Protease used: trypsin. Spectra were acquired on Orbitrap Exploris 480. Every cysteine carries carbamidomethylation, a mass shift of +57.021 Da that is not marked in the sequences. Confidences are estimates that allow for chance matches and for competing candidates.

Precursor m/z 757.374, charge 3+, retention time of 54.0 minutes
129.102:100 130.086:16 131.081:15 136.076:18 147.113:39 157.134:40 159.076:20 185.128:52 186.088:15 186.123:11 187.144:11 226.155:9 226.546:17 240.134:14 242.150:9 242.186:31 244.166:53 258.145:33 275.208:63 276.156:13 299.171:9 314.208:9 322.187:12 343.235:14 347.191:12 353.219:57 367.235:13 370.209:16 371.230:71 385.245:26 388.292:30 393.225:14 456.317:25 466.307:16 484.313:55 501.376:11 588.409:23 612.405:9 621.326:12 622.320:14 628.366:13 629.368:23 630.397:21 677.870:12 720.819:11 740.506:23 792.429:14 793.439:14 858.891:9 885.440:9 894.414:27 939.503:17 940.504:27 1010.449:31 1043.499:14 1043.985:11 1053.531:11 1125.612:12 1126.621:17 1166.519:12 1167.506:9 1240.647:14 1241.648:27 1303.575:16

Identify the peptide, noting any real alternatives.
LAANIALYHHENWDGTGYPK
Estimated confidence: near certain, 99%

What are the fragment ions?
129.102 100 y1-H2O+
130.086 16 y1-NH3+
131.081 15 unassigned
136.076 18 imm. Y
147.113 39 y1+
157.134 40 a2+
159.076 20 unassigned
185.128 52 b2+
186.088 15 unassigned
186.123 11 unassigned
187.144 11 unassigned
226.155 9 y2-H2O+
226.546 17 unassigned
240.134 14 unassigned
242.150 9 unassigned
242.186 31 unassigned
244.166 53 y2+
258.145 33 unassigned
275.208 63 unassigned
276.156 13 unassigned
299.171 9 ANI internal
314.208 9 unassigned
322.187 12 unassigned
343.235 14 unassigned
347.191 12 unassigned
353.219 57 unassigned
367.235 13 unassigned
370.209 16 b4+
371.230 71 unassigned
385.245 26 unassigned
388.292 30 unassigned
393.225 14 unassigned
456.317 25 unassigned
466.307 16 unassigned
484.313 55 unassigned
501.376 11 unassigned
588.409 23 unassigned
612.405 9 unassigned
621.326 12 unassigned
622.320 14 y6+
628.366 13 unassigned
629.368 23 unassigned
630.397 21 unassigned
677.870 12 unassigned
720.819 11 y12++
740.506 23 unassigned
792.429 14 unassigned
793.439 14 unassigned
858.891 9 y14++
885.440 9 unassigned
894.414 27 y15++
939.503 17 unassigned
940.504 27 unassigned
1010.449 31 unassigned
1043.499 14 y18++
1043.985 11 unassigned
1053.531 11 unassigned
1125.612 12 unassigned
1126.621 17 unassigned
1166.519 12 y10+
1167.506 9 unassigned
1240.647 14 unassigned
1241.648 27 unassigned
1303.575 16 y11+

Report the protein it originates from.
Response regulator containing a CheY-like receiver domain and an HD-GYP domain (Ferpe_1933, H9UEN9), residues 381 to 400.